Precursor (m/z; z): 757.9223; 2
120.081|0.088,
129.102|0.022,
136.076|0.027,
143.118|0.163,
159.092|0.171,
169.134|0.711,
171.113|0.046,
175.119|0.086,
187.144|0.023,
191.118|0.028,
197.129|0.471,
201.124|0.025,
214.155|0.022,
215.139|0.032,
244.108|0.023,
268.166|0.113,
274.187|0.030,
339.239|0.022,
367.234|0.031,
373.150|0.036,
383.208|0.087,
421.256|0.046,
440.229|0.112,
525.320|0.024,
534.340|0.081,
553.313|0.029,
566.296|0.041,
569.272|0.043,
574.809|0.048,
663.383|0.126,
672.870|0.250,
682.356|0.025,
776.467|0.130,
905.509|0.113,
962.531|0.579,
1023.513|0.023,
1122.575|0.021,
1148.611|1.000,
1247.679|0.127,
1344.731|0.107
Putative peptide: GIPVWGEIELFVR
Reliability: confident, 99%
Modifications: none; Chemical formula: C73H111N17O18; Calculated monoisotopic mass: 1513.8293 Da; Precursor error: +0.5 ppm; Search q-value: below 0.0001; Protein's organism: Cupriavidus necator; Residues the ladder does not order: G1-I2
Fragment assignments: 120.081 (Imm-F) | 143.118 (a2) | 159.092 (Imm-W) | 169.134 (int(PV-CO)) | 171.113 (b2) | 175.119 (y1) | 197.129 (int(PV)) | 244.108 (int(WG)) | 268.166 (b3) | 274.187 (y2) | 339.239 (a4) | 367.234 (b4) | 373.150 (int(WGE)) | 383.208 (int(PVW)) | 421.256 (y3) | 440.229 (int(PVWG)) | 525.320 (a5) | 534.340 (y4) | 553.313 (b5) | 566.296 (y9-NH3^2) | 569.272 (int(PVWGE)) | 574.809 (y9^2) | 663.383 (y5) | 672.870 (y11^2) | 682.356 (int(PVWGEI)) | 776.467 (y6) | 905.509 (y7) | 962.531 (y8) | 1148.611 (y9) | 1247.679 (y10) | 1344.731 (y11)

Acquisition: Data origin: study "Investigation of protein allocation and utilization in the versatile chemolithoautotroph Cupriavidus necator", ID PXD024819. The biological material was derived from Cupriavidus necator H16. Bead-beating lysis in urea/TEAB, DTT reduction, chloroacetamide alkylation, Lys-C and trypsin digestion, SPE cleanup; nanoLC C18 (50 cm) 90 min gradient on Q Exactive HF, data-dependent top-8 acquisition, label-free. Experimental condition: strain: H16 (DSM 428); genome: GCA_000009285.2; material: whole cells; setting: chemostat steady state; medium: minimal medium, ammonium limitation (fructose carbon source); dilution rate: 0.25 per hour. The protease here was trypsin. Fragmentation by HCD; spectra measured on Q Exactive HF.